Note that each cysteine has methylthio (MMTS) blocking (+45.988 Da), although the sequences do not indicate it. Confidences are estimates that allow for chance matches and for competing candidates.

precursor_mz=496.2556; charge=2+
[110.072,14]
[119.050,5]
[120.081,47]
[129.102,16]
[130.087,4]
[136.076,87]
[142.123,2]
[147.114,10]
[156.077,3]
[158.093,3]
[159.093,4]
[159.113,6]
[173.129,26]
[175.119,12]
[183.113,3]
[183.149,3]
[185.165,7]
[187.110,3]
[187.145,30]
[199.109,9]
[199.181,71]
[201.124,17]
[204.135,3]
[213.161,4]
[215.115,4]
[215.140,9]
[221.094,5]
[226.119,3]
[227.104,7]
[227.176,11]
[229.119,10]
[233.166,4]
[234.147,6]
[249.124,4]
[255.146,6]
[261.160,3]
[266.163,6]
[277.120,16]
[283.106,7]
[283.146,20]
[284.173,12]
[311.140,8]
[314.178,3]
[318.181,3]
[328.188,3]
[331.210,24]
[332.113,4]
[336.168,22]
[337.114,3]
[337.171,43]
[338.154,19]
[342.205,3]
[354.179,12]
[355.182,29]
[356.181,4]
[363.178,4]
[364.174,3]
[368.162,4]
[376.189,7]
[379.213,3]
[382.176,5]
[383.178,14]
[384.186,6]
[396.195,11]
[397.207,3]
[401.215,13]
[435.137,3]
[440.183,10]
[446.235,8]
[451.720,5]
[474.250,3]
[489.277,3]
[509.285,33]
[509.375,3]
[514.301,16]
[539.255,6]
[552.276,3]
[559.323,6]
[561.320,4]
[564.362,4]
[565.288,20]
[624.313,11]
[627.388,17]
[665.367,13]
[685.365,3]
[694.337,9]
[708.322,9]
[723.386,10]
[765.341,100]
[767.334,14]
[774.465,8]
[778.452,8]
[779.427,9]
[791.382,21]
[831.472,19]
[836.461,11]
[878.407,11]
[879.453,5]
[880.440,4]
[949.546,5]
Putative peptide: SLPEWGFR
Match probability: 60%
Neutral mass: 990.497 Da
Identified fragments:
immonium F 120.081
a2 173.129
y6 791.382
y4 565.288
y4++ 283.146
b2 201.124
y1 175.119
y6++ 396.195
y5 694.337
immonium W 159.093
y1-NH3 158.093
b2-H2O 183.113
y3 379.213

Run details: Species: Saccharomyces cerevisiae. Enzyme used for proteolysis: trypsin.